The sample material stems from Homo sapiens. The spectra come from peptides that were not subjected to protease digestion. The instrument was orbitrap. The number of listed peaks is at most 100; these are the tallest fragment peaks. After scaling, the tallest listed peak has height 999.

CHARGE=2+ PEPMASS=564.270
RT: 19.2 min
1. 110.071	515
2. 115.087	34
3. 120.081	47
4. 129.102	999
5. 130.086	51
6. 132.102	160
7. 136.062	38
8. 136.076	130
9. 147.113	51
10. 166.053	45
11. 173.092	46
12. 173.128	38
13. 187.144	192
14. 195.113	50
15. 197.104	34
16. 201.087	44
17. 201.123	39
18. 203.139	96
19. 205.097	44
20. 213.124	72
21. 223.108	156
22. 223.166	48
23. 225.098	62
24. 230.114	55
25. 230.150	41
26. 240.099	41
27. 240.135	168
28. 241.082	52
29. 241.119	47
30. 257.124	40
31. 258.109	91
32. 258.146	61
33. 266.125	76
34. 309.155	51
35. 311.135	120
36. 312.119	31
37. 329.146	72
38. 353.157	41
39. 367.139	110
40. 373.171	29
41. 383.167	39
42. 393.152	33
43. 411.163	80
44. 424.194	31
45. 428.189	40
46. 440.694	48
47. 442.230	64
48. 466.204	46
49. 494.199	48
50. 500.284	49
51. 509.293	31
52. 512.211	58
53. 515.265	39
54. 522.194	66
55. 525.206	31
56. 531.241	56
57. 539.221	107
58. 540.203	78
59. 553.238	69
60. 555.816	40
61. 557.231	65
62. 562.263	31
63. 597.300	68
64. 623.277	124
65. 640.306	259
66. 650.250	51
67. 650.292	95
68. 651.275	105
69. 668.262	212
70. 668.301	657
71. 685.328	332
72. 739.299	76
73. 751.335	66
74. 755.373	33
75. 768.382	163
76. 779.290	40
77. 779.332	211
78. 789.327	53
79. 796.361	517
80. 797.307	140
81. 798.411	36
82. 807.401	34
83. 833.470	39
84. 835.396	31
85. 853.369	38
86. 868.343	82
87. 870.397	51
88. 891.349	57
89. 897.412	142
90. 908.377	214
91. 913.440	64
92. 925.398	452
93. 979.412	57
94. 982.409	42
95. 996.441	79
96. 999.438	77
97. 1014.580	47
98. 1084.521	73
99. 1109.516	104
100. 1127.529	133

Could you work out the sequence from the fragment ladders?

The precursor is at m/z 564.270, its charge is 2+, and its neutral mass is 1126.525 Da.

y series, reading in from the C-terminus, initial value water plus a proton (19.018):
y1 132.102: +113.084 = L/I
y2 203.139: +71.037 = A
y? 597.300: +394.161 = a gap, left open
y? 755.373: +158.073 = perhaps A + S, or G + T (order unknown)
y? 870.397: +115.024 = D
y? 999.438: +129.041 = E
Interval from the last y ion to the full peptide (MH+): 128.09 = K

b ladder, read from the N-terminal end, beginning with a proton (1.007):
b2 258.146: +257.139 = perhaps E + K, or R + T (order unknown)
b3 373.171: +115.025 = D
b5 531.241: +158.070 = perhaps A + S, or G + T (order unknown)
b6 668.301: +137.060 = H
b7 796.361: +128.060 = Q
b8 925.398: +129.037 = E
b9 996.441: +71.043 = A
Remainder from the last b ion to MH+ minus water: 113.08 = L/I

Sequence with mass gaps: KED(158.070 Da)HQEAL. L = Leu or Ile.

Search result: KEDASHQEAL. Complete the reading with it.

158.070 = AS (calculated 158.069)
Its calculated mass is 1126.525 Da, and the precursor gives 1126.525.

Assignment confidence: 99%
Annotated peaks: 110.071: immonium H | 132.102: y1 | 203.139: y2 | 230.150: a2 | 240.135: b2-H2O | 241.119: b2-NH3 | 258.146: b2 | 266.125: b5²⁺ | 311.135: int. QEA-H2O | 329.146: int. QEA | 353.157: int. SHQ | 373.171: b3 | 411.163: int. DASH | 424.194: int. ASHQ | 442.230: y4-H2O | 466.204: int. HQEA | 531.241: b5 | 597.300: y5 | 640.306: a6 | 650.292: b6-H2O | 651.275: b6-NH3 | 668.301: b6 | 755.373: y7 | 779.332: b7-NH3 | 796.361: b7 | 853.369: y8-NH3 | 870.397: y8 | 897.412: a8 | 908.377: b8-NH3 | 925.398: b8 | 979.412: b9-NH3 | 982.409: y9-NH3 | 996.441: b9 | 999.438: y9 | 1127.529: prec